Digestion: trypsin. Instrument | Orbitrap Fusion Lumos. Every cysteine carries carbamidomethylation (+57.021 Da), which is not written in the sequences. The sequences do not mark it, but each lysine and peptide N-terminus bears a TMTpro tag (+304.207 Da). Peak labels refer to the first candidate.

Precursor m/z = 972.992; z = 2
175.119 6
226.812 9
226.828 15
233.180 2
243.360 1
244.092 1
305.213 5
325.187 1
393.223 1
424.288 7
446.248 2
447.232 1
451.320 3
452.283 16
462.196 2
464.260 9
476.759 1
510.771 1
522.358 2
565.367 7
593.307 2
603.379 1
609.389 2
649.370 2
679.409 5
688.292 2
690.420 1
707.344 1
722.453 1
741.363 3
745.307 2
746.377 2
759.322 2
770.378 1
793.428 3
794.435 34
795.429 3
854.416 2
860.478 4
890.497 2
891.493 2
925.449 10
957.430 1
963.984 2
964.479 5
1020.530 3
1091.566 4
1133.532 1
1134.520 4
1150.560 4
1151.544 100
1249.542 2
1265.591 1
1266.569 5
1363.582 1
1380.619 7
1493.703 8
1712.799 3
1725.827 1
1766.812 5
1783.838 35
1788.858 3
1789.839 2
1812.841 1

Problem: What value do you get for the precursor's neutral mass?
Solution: 1943.969 Da, calculated as (m/z − 1.00728) × 2.

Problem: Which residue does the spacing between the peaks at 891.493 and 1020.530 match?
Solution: That is a gap of 129.037, so it matches glutamine (Q) with deamidation (residue mass 129.043).

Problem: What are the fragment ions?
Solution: y10 = 1151.544, b4 = 794.435, b1 = 452.283, y8 = 925.449, y4 = 464.260, y13 = 1493.703, a1 = 424.288, y12 = 1380.619, b2 = 565.367, y1 = 175.119, tag ion = 305.213, y11 = 1266.569, b3 = 679.409, precursor-NH3++ = 964.479, b7 = 1091.566, y10-NH3 = 1134.520, b6 = 1020.530, precursor-H2O++ = 963.984, y7 = 854.416, y11-NH3 = 1249.542, y4-H2O = 446.248, int. Q[Deamidated]AFN = 462.196, b5 = 891.493, int. PQ[Deamidated]AFNE = 688.292, y5 = 593.307, y4-NH3 = 447.232, y3 = 393.223, y10-H2O = 1133.532, y12-NH3 = 1363.582, int. NE = 244.092, y6 = 707.344

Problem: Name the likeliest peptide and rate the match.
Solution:
* FLNDPQ[Deamidated]AFNEAFAR 0.99

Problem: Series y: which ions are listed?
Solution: y1, y3, y4, y5, y6, y7, y8, y10, y11, y12 and y13.

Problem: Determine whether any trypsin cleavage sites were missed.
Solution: None.

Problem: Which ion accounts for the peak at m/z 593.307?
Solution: What appears at m/z 593.307 is y5, namely the last 5 residues (EAFAR), charge 1+.

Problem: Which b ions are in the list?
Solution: b1, b2, b3, b4, b5, b6 and b7.